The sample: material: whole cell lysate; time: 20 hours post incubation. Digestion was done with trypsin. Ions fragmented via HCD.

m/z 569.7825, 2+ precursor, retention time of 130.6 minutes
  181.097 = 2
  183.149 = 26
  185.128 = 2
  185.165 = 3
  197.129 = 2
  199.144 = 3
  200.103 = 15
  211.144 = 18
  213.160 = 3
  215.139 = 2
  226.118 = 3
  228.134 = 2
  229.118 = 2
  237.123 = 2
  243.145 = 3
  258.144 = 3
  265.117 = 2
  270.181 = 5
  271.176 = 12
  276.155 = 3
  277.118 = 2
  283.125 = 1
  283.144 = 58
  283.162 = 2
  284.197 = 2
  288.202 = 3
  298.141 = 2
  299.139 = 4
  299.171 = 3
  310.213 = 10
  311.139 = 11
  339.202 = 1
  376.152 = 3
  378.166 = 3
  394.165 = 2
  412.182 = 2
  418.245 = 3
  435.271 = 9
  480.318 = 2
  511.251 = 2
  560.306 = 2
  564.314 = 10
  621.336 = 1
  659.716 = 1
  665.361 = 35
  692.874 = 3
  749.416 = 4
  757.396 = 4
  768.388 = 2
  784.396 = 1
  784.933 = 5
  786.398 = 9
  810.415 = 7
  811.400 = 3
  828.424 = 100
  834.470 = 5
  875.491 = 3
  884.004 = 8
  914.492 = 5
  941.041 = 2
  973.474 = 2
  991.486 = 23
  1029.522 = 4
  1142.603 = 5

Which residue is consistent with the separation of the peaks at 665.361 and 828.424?
The residue matching the gap of 163.063 is tyrosine (Y), residue mass 163.063.

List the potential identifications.
FYYTEFLR
Conf.: 99%

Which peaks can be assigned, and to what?
237.123 int. YT-CO | 265.117 int. YT | 271.176 y2-NH3 | 277.118 int. EF | 283.144 a2 | 288.202 y2 | 311.139 b2 | 378.166 int. TEF | 418.245 y3-NH3 | 435.271 y3 | 564.314 y4 | 665.361 y5 | 810.415 y6-H2O | 811.400 y6-NH3 | 828.424 y6 | 973.474 y7-H2O | 991.486 y7

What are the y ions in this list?
y2, y3, y4, y5, y6 and y7.

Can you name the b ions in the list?
b2.

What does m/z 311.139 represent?
That peak, m/z 311.139, is b2: the first 2 residues (FY), charge 1+.

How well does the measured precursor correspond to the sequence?
Taking 569.7820 as the calculated m/z, the error equals +0.8 ppm.